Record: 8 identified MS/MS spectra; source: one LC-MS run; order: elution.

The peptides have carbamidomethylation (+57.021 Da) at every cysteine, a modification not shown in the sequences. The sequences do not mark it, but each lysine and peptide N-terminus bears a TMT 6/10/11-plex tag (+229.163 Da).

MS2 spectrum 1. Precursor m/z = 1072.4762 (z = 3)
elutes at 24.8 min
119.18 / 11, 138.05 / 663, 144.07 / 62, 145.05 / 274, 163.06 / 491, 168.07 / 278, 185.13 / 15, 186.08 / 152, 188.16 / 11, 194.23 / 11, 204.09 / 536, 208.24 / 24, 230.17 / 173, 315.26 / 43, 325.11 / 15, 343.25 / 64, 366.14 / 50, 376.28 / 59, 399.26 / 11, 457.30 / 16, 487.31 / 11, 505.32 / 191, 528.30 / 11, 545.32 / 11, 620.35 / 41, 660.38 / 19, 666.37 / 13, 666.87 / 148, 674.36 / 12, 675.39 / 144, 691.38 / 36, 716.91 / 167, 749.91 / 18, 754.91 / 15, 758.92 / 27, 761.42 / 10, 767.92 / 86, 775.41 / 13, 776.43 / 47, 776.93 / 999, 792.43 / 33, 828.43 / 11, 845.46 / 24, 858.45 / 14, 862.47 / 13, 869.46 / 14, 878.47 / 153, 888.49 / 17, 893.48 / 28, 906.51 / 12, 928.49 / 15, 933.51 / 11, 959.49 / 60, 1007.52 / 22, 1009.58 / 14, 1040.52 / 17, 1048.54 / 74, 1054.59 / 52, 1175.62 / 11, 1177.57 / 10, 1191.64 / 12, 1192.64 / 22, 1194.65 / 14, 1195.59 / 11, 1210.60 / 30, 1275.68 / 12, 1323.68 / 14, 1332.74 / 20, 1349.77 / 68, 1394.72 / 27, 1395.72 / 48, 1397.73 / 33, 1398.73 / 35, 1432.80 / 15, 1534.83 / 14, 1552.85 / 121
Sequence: IN(+1864.63)TTADEK via the M+1 peak
Assignment confidence: 90%
Elemental formula: C122[13C]8H218N14[15N]2O75
Source protein: Disintegrin and metalloproteinase domain-containing protein 10 (ADAM10, O14672)
Organism: Homo sapiens
Measured neutral mass: 3214.407 Da (M+1 peak)
Fragment annotation: 138.05: HexNAc fragment; 144.07: HexNAc fragment; 168.07: HexNAc-2H2O; 186.08: HexNAc-H2O; 204.09: HexNAc; 230.17: whole tag; 315.26: a1; 343.25: b1; 366.14: HexHexNAc; 376.28: y1; 457.30: b2; 487.31: y2-H2O; 505.32: y2; 620.35: y3; 674.36: y4-NH3; 675.39: Y0^2+; 691.38: y4; 775.41: y5-NH3; 776.93: Y1^2+; 792.43: y5; 828.43: b6-NH3; 845.46: b6; 878.47: Y2^2+; 893.48: y6; 959.49: Y3^2+; 1007.52: y7; 1040.52: Y4^2+; 1349.77: Y0; 1552.85: Y1

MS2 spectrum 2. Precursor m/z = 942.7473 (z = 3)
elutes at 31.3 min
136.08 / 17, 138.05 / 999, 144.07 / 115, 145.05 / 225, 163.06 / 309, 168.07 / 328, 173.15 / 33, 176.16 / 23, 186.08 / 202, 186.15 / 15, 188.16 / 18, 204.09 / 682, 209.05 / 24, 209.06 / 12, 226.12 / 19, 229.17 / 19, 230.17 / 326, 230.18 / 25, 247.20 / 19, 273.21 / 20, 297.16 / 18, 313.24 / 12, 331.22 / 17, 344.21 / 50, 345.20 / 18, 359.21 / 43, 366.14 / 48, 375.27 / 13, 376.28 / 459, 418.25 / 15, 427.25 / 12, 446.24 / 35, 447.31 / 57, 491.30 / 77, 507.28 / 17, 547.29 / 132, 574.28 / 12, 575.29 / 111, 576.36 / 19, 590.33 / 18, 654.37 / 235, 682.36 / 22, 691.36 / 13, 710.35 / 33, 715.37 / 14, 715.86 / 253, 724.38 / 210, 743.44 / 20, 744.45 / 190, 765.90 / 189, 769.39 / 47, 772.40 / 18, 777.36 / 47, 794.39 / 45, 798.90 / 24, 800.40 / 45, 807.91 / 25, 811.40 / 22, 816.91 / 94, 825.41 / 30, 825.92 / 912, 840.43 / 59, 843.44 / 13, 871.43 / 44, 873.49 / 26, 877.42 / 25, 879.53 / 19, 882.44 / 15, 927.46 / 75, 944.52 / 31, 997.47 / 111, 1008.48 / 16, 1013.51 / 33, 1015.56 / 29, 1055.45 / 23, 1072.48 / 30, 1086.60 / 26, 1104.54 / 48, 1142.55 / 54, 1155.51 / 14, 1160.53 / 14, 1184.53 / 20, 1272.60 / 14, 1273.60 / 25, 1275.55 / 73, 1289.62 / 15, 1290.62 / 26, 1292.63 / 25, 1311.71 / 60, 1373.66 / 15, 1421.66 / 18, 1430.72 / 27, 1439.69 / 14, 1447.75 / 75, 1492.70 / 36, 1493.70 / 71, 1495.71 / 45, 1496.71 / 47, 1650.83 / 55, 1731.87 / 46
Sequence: N(+1378.48)YTADYDK
Assignment confidence: 90%
Elemental formula: C111[13C]8H186N14[15N]2O61
Precursor error: +1.7 ppm
Measured neutral mass: 2825.220 Da
Fragment annotation: 136.08: Imm-Y; 138.05: HexNAc fragment; 144.07: HexNAc fragment; 168.07: HexNAc-2H2O; 186.08: HexNAc-H2O; 204.09: HexNAc; 230.17: whole tag; 344.21: b1; 366.14: HexHexNAc; 376.28: y1; 491.30: y2; 507.28: b2; 654.37: y3; 724.38: Y0^2+; 769.39: y4; 777.36: b5-NH3; 794.39: b5; 825.92: Y1^2+; 840.43: y5; 927.46: Y2^2+; 1008.48: Y3^2+; 1055.45: b7-NH3; 1072.48: b7; 1104.54: y7; 1447.75: Y0; 1650.83: Y1

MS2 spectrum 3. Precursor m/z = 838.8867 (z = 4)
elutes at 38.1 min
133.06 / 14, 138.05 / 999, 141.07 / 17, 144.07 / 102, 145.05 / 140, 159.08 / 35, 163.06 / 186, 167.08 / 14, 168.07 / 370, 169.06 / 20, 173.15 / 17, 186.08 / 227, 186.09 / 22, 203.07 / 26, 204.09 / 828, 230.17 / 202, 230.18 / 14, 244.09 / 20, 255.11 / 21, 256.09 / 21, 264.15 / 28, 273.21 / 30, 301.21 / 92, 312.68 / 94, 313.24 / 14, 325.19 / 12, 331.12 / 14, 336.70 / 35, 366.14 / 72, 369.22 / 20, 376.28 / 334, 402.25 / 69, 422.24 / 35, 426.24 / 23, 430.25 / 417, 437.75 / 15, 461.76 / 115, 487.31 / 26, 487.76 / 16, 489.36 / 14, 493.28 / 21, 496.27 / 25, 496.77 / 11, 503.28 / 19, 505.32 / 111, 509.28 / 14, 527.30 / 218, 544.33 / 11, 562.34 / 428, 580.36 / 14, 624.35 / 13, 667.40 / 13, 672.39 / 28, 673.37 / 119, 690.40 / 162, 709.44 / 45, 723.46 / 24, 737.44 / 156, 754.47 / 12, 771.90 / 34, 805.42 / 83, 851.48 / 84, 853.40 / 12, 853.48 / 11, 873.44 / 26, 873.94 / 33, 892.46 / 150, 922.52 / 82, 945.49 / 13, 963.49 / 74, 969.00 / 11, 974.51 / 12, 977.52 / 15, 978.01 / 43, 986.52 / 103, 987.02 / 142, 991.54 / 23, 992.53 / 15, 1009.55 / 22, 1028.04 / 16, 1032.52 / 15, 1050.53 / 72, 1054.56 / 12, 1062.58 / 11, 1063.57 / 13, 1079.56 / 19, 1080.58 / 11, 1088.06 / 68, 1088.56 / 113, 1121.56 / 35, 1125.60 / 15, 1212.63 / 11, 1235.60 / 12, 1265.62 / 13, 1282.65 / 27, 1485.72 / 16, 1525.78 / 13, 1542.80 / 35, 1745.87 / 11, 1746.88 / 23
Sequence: AEPPLN(+1378.48)ASASDQGEK via the M+2 peak
Assignment confidence: 90%
Elemental formula: C130[13C]8H226N22[15N]2O70
Source protein: Hypoxia up-regulated protein 1 (HYOU1, Q9Y4L1)
Organism: Homo sapiens
Measured neutral mass: 3351.518 Da (M+2 peak)
Fragment annotation: 138.05: HexNAc fragment; 141.07: internal AS-H2O; 144.07: HexNAc fragment; 159.08: internal AS; 168.07: HexNAc-2H2O; 186.08: HexNAc-H2O; 186.09: internal NA; 203.07: internal SD; 204.09: HexNAc; 230.17: whole tag; 244.09: internal DQ; 273.21: a1; 301.21: b1; 325.19: internal PLN; 331.12: internal SDQ; 336.70: y4-H2O^2+; 366.14: HexHexNAc; 376.28: y1; 402.25: a2; 422.24: internal PPLN; 430.25: b2; 487.31: y2-H2O; 493.28: internal PPLNA; 505.32: y2; 527.30: b3; 544.33: y3-H2O; 562.34: y3; 624.35: b4; 672.39: y4-H2O; 673.37: y4-NH3; 690.40: y4; 709.44: a5; 737.44: b5; 771.90: y13^2+; 805.42: y5; 851.48: b6; 892.46: y6; 922.52: b7; 945.49: y7-H2O; 963.49: y7; 986.52: Y0^2+; 987.02: Y0^2+ iso1; 991.54: b8-H2O; 992.53: b8-NH3; 1009.55: b8; 1032.52: y8-H2O; 1050.53: y8; 1062.58: b9-H2O; 1063.57: b9-H2O iso1; 1080.58: b9; 1088.06: Y1^2+; 1088.56: Y1^2+ iso1; 1121.56: y9; 1235.60: y10; 1265.62: b11-NH3; 1282.65: b11; 1525.78: y13-NH3; 1542.80: y13

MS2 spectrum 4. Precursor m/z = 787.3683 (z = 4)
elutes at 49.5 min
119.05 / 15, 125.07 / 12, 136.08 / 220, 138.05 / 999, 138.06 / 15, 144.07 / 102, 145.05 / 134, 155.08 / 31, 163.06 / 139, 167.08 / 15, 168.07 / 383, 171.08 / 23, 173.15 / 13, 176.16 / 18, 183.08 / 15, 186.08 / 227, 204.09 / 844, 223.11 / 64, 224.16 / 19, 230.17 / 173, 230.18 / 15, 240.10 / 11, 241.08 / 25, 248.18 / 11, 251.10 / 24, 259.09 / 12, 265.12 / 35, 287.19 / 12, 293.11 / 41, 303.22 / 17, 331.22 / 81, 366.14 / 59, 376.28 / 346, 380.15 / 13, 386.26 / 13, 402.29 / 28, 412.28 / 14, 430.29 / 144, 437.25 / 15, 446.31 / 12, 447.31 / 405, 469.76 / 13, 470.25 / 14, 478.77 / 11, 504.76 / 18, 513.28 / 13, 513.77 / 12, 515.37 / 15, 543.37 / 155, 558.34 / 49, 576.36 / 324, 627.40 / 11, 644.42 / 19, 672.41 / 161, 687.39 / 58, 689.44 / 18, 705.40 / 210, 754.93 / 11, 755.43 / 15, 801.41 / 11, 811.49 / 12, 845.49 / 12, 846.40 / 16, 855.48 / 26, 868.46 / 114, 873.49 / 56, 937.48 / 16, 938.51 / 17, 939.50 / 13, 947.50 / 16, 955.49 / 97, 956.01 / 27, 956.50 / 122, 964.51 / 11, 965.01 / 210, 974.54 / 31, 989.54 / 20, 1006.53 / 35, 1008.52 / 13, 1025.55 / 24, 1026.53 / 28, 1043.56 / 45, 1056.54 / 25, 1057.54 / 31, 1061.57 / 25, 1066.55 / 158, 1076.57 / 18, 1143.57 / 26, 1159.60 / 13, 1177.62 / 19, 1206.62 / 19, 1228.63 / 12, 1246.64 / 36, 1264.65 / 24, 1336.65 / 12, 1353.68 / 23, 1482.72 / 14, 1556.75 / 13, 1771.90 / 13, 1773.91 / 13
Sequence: TVLEN(+1216.42)STSYEEAK via the M+1 peak
Assignment confidence: 90%
Elemental formula: C124[13C]8H215N19[15N]2O65
Source protein: Acid ceramidase (ASAH1, Q13510)
Organism: Homo sapiens
Measured neutral mass: 3145.444 Da (M+1 peak)
Fragment annotation: 136.08: Imm-Y; 138.05: HexNAc fragment; 144.07: HexNAc fragment; 168.07: HexNAc-2H2O; 186.08: HexNAc-H2O; 204.09: HexNAc; 223.11: internal SY-CO; 224.16: y2^2+; 230.17: whole tag; 241.08: internal EE-H2O; 251.10: internal SY; 259.09: internal EE; 265.12: internal YE-CO; 293.11: internal YE; 303.22: a1; 331.22: b1; 366.14: HexHexNAc; 376.28: y1; 380.15: internal SYE; 402.29: a2; 412.28: b2-H2O; 430.29: b2; 447.31: y2; 515.37: a3; 543.37: b3; 558.34: y3-H2O; 576.36: y3; 644.42: a4; 672.41: b4; 687.39: y4-H2O; 705.40: y4; 845.49: a6; 855.48: b6-H2O; 868.46: y5; 873.49: b6; 937.48: y6-H2O; 955.49: y6; 956.50: y6 iso1; 965.01: Y0^2+; 974.54: b7; 1043.56: b8-H2O; 1056.54: y7; 1057.54: y7 iso1; 1061.57: b8; 1066.55: Y1^2+; 1143.57: y8; 1206.62: b9-H2O; 1336.65: b10-NH3; 1353.68: b10; 1482.72: b11

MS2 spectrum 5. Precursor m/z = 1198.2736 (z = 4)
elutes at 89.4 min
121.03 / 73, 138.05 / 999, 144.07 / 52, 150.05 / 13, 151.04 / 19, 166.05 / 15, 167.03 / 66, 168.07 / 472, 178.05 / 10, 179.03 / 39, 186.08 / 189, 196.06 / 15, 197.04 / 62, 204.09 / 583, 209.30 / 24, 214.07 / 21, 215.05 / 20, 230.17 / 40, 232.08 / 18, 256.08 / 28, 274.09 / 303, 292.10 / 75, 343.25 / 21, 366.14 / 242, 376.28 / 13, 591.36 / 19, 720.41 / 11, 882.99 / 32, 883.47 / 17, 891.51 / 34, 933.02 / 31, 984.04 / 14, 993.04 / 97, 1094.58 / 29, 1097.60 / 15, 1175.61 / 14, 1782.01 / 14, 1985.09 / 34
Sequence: IVNETLYENTK with an N-glycan of about 3008 Da, composition not settled
Assignment confidence: 90%
Measured neutral mass: 4789.065 Da
Fragment annotation: 138.05: HexNAc fragment; 144.07: HexNAc fragment; 168.07: HexNAc-2H2O; 186.08: HexNAc-H2O; 204.09: HexNAc; 230.17: whole tag; 274.09: NeuAc-H2O; 292.10: NeuAc; 343.25: b1; 366.14: HexHexNAc; 376.28: y1; 591.36: y3; 720.41: y4; 883.47: y5; 891.51: Y0^2+; 993.04: Y1^2+; 1094.58: Y2^2+; 1097.60: y7; 1175.61: Y3^2+; 1782.01: Y0; 1985.09: Y1

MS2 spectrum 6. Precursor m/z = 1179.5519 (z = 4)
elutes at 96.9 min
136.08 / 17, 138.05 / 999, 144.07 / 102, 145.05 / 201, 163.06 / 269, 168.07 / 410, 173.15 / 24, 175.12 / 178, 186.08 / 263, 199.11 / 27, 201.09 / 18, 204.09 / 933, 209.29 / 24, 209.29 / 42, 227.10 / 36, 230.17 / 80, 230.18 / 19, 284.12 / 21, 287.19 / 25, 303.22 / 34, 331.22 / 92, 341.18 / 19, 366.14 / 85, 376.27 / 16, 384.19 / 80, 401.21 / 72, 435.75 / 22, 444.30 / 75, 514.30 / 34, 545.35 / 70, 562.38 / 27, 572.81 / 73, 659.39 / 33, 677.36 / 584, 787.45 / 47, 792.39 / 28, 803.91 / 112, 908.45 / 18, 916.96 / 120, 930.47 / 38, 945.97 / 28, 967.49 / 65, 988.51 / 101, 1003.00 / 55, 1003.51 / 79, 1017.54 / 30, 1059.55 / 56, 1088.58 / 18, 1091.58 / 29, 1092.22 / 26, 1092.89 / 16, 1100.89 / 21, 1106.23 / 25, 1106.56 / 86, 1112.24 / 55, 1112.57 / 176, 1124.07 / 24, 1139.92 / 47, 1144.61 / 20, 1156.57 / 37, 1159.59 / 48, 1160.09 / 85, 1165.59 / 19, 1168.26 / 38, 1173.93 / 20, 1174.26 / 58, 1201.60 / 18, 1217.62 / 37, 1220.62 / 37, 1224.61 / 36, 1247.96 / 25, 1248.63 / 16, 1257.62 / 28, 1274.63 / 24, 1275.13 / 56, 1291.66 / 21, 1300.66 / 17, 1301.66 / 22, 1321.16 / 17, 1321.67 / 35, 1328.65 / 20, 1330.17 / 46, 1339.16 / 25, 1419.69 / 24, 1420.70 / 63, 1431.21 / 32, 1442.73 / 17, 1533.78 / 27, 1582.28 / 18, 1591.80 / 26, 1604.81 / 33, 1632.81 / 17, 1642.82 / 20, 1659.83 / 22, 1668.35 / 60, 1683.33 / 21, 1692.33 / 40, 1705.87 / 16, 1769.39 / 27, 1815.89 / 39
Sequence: TLTN(+1378.48)QTEAELATPEGIYERPVDYLPER via the M+2 peak
Assignment confidence: 90%
Elemental formula: C196[13C]4H319N38[15N]O90
Source protein: Prolyl 4-hydroxylase subunit alpha-2 (P4HA2, O15460)
Organism: Homo sapiens
Measured neutral mass: 4714.178 Da (M+2 peak)
Fragment annotation: 136.08: Imm-Y; 138.05: HexNAc fragment; 144.07: HexNAc fragment; 168.07: HexNAc-2H2O; 175.12: y1; 186.08: HexNAc-H2O; 199.11: internal TP; 201.09: internal EA; 204.09: HexNAc; 227.10: internal PE; 230.17: whole tag; 284.12: internal PEG; 303.22: a1; 331.22: b1; 366.14: HexHexNAc; 384.19: y3-NH3; 401.21: y3; 444.30: b2; 514.30: y4; 545.35: b3; 572.81: y9^2+; 659.39: b4; 677.36: y5; 787.45: b5; 792.39: y6; 803.91: y13^2+; 908.45: y15-NH3^2+; 916.96: y15^2+; 967.49: y16^2+; 988.51: y8; 1003.00: y17^2+; 1003.51: y17^2+ iso1; 1017.54: b7; 1059.55: y18^2+; 1088.58: b8; 1112.24: Y0^3+; 1112.57: Y0^3+ iso1; 1124.07: y19^2+; 1144.61: y9; 1159.59: y20^2+; 1160.09: y20^2+ iso1; 1165.59: b19-NH3^2+; 1217.62: b9; 1274.63: y22^2+; 1275.13: y22^2+ iso1; 1321.16: b22-NH3^2+; 1321.67: b22-NH3^2+ iso1; 1419.69: y11-NH3; 1420.70: y11-NH3 iso1; 1769.39: Y1^2+; 1815.89: y15-NH3

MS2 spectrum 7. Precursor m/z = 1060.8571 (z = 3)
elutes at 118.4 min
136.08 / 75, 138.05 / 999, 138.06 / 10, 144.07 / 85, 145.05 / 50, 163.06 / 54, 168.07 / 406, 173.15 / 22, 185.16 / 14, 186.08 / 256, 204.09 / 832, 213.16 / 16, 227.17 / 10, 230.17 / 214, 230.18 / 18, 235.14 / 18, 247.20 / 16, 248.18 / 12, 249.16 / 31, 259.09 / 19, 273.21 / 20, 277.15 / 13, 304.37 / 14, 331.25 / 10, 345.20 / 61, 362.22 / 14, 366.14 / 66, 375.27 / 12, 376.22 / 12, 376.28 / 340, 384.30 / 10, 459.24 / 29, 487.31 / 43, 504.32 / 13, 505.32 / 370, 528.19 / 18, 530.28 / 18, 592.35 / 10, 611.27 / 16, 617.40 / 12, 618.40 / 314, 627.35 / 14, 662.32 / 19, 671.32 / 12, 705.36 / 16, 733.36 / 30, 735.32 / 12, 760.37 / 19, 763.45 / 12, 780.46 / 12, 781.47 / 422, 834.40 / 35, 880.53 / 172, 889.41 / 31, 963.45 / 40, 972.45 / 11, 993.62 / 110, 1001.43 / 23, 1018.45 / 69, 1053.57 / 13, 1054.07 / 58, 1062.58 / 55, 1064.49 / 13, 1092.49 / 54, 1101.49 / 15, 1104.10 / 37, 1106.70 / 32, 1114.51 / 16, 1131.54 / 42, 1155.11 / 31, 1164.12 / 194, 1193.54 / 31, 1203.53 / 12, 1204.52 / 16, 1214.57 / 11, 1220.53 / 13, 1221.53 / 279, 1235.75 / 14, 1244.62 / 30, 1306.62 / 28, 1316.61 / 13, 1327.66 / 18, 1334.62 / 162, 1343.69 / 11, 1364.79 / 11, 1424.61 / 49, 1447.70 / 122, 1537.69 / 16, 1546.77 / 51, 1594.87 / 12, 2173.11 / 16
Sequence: DNATEEEILVYLEK, glycosylated (about 1054 Da of glycan, composition uncertain), taking the precursor as the M+2 isotope peak
Assignment confidence: 90%
Measured neutral mass: 3179.549 Da
Fragment annotation: 136.08: Imm-Y; 138.05: HexNAc fragment; 144.07: HexNAc fragment; 168.07: HexNAc-2H2O; 185.16: internal LV-CO; 186.08: HexNAc-H2O; 204.09: HexNAc; 213.16: internal LV; 227.17: internal IL; 230.17: whole tag; 249.16: internal YL-CO; 259.09: internal EE; 277.15: internal YL; 345.20: b1; 366.14: HexHexNAc; 376.22: internal LVY; 376.28: y1; 459.24: b2; 487.31: y2-H2O; 505.32: y2; 528.19: Hex2HexNAc; 530.28: b3; 618.40: y3; 760.37: b5; 763.45: y4-H2O; 781.47: y4; 880.53: y5; 889.41: b6; 993.62: y6; 1001.43: b7-NH3; 1018.45: b7; 1062.58: Y0^2+; 1106.70: y7; 1114.51: b8-NH3; 1131.54: b8; 1164.12: Y1^2+; 1235.75: y8; 1244.62: b9; 1343.69: b10; 1364.79: y9; 1594.87: y11

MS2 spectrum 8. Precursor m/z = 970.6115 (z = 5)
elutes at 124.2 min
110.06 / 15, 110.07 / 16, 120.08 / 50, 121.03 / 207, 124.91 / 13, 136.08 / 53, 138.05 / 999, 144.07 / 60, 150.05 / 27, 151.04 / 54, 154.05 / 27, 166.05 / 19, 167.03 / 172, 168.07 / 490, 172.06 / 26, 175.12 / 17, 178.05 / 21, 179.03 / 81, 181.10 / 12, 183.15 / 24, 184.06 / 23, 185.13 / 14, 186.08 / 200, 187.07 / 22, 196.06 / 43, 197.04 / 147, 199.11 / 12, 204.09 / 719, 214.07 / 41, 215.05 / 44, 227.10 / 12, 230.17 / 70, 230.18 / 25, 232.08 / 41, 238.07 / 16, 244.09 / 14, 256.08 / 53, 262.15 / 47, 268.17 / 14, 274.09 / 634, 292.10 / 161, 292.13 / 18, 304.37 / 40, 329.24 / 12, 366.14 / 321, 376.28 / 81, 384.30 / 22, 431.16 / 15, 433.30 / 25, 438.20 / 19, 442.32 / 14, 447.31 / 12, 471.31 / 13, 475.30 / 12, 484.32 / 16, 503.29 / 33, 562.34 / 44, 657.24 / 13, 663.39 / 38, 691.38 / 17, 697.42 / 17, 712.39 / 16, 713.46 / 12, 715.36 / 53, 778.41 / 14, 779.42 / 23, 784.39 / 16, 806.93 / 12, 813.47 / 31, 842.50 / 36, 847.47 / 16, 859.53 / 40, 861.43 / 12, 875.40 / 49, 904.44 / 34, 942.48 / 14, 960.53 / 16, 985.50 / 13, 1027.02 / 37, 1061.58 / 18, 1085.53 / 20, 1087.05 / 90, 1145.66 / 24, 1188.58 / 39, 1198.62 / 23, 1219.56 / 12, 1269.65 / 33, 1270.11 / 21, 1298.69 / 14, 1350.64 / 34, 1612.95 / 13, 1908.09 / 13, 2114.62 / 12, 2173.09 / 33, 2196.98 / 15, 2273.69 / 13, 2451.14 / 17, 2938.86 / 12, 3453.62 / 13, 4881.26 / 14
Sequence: LCPDCPLLAPLNDSR with an N-glycan of about 2879 Da, composition not settled
Assignment confidence: 90%
Measured neutral mass: 4848.021 Da
Fragment annotation: 138.05: HexNAc fragment; 144.07: HexNAc fragment; 168.07: HexNAc-2H2O; 175.12: y1; 185.13: internal LA; 186.08: HexNAc-H2O; 204.09: HexNAc; 230.17: whole tag; 262.15: y2; 274.09: NeuAc-H2O; 292.10: NeuAc; 366.14: HexHexNAc; 503.29: b2; 657.24: HexHexNAcNeuAc; 715.36: b4; 875.40: b5; 985.50: Y0^2+; 1085.53: b7; 1087.05: Y1^2+; 1188.58: Y2^2+; 1198.62: b8; 1269.65: b9; 1350.64: Y4^2+; 2173.09: Y1

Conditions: The analysed material came from Homo sapiens. Recorded for this sample: run type: fraction series; material: cells; fraction: 2. Proteolysis: trypsin. MS2 spectra: HCD, acquired on Q Exactive HF.